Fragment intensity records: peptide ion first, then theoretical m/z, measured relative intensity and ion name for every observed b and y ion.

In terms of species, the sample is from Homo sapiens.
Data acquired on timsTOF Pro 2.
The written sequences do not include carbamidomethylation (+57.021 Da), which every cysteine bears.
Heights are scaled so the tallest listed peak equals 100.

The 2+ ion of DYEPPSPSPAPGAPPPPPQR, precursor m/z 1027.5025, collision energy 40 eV
(497.28 36) y4
(689.28 34) b6
(788.44 78) y7
(873.36 52) b8
(970.42 39) b9
(1013.55 44) y10
(1041.45 100) b10
(1266.56 16) b13

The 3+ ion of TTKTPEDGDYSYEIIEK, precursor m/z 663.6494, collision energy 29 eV
(276.16 7) y2
(329.67 3) b6^2
(331.20 6) b3
(387.19 5) b7^2
(389.24 13) y3
(397.72 14) y6^2
(415.70 2) b8^2
(432.25 6) b4
(441.23 14) y7^2
(473.21 30) b9^2
(502.32 19) y4
(522.77 7) y8^2
(529.30 1) b5
(554.74 28) b10^2
(580.28 4) y9^2
(598.26 12) b11^2
(608.79 5) y10^2
(631.37 35) y5
(658.34 11) b6
(666.30 4) y11^2
(679.79 6) b12^2
(730.83 3) y12^2
(744.31 9) b13^2
(773.37 10) b7
(779.35 2) y13^2
(794.43 63) y6
(800.85 5) b14^2
(829.88 4) y14^2
(830.39 12) b8
(857.40 3) b15^2
(881.46 100) y7
(893.92 9) y15^2
(921.92 2) b16^2
(944.45 7) y16^2
(945.42 39) b9
(1044.52 12) y8
(1108.48 6) b10
(1159.55 2) y9
(1195.51 4) b11
(1216.57 2) y10
(1331.60 2) y11
(1460.64 2) y12
(1487.62 1) b13
(1557.70 2) y13
(1600.70 2) b14

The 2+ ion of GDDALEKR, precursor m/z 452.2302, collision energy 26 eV
(288.08 47) b3
(303.21 44) y2
(359.12 31) b4
(432.26 48) y3
(472.20 54) b5
(545.34 100) y4
(601.25 70) b6
(616.38 84) y5
(729.34 48) b7
(731.40 60) y6
(846.43 41) y7

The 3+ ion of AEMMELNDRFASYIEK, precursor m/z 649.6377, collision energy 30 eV
(201.09 3) b2
(276.16 2) y2
(332.13 3) b3
(389.24 1) y3
(429.22 1) y7^2
(463.17 2) b4
(507.27 3) y8^2
(545.74 1) b9^2
(552.30 3) y4
(564.79 1) y9^2
(592.21 2) b5
(619.27 2) b10^2
(621.81 9) y10^2
(639.33 3) y5
(654.79 1) b11^2
(678.35 23) y11^2
(698.31 1) b12^2
(705.29 1) b6
(710.37 2) y6
(742.87 35) y12^2
(808.39 68) y13^2
(819.34 1) b7
(836.38 2) b14^2
(857.44 1) y7
(873.91 100) y14^2
(934.36 1) b8
(938.43 12) y15^2
(1013.54 1) y8
(1090.47 1) b9
(1128.57 1) y9
(1237.53 1) b10
(1242.61 2) y10
(1355.70 2) y11
(1484.74 1) y12

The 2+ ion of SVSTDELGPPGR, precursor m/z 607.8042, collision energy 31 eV
(232.14 43) y2
(274.14 48) b3
(329.19 31) y3
(426.25 46) y4
(483.27 95) y5
(490.21 19) b5
(596.35 65) y6
(619.26 56) b6
(725.39 7) y7
(732.34 32) b7
(789.36 55) b8
(840.42 83) y8
(886.42 30) b9
(941.47 72) y9
(983.47 29) b10
(1028.50 100) y10

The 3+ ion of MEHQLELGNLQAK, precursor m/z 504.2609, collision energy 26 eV
(263.61 26) b4^2
(346.21 7) y3
(372.22 23) y7^2
(384.67 17) b6^2
(398.15 38) b3
(459.29 18) y4
(526.21 28) b4
(526.75 20) b9^2
(557.32 12) y10^2
(573.34 21) y5
(630.36 100) y6
(639.29 26) b5
(690.37 11) y12^2
(743.44 59) y7
(768.33 54) b6
(872.48 16) y8
(881.42 7) b7
(938.44 15) b8
(985.57 7) y9
(1052.48 14) b9

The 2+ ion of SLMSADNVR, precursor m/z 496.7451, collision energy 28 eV
(201.12 9) b2
(332.16 5) b3
(388.23 12) y3
(419.20 3) b4
(503.26 8) y4
(574.29 27) y5
(605.26 2) b6
(661.33 99) y6
(792.37 100) y7
(818.37 3) b8

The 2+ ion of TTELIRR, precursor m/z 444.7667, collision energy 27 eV
(331.22 40) y2
(332.15 8) b3
(444.30 92) y3
(445.23 77) b4
(557.39 43) y4
(558.31 46) b5
(686.43 100) y5
(714.41 26) b6
(787.48 33) y6

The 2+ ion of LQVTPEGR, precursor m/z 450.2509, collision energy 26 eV
(242.15 38) b2
(361.18 7) y3
(442.27 17) b4
(458.24 27) y4
(559.28 18) y5
(658.35 100) y6
(786.41 8) y7